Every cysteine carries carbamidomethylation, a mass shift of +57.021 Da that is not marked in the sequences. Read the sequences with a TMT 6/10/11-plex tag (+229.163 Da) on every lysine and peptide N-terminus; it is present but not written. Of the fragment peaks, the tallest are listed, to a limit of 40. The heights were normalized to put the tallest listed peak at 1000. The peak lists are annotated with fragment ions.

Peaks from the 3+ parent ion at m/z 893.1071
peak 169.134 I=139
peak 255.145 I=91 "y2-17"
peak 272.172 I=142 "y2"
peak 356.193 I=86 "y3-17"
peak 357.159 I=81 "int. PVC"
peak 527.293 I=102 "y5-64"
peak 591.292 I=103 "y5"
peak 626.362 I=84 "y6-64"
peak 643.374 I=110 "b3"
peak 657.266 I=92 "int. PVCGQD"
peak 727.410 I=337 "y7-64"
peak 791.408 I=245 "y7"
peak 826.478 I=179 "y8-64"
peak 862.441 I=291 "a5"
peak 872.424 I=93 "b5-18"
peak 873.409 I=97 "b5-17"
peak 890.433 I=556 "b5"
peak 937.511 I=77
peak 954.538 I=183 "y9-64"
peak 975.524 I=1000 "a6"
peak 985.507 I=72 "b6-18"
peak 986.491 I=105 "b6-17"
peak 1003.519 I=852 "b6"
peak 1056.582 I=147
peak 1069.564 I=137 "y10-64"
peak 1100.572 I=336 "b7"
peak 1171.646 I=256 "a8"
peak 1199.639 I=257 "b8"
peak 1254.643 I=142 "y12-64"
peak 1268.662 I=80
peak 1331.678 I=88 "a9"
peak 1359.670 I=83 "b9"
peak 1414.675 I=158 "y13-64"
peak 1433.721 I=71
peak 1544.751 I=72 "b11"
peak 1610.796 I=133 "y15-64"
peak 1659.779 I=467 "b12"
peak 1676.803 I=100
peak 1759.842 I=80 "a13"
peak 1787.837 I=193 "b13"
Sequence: RQECSIPVCGQDQVTVAM[+15.9949]TPR
Probability: 0.99
Competing matches: none found
Calculated mass: 2676.2985 Da
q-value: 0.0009
Protein match: Prothrombin (F2, P00734)
Position in protein: 178-198

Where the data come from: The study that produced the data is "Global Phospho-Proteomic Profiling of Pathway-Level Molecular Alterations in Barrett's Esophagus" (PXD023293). Biological source: Homo sapiens. Experimental condition: material: esophageal biopsy; multiplexed: Barrett's esophagus, paired adjacent normal and non-Barrett's control biopsies. Proteins were subjected to digestion with trypsin. The spectra were recorded on Q Exactive HF-X. Multiply charged fragments may be listed at their singly charged m/z, since the data were charge-deconvoluted.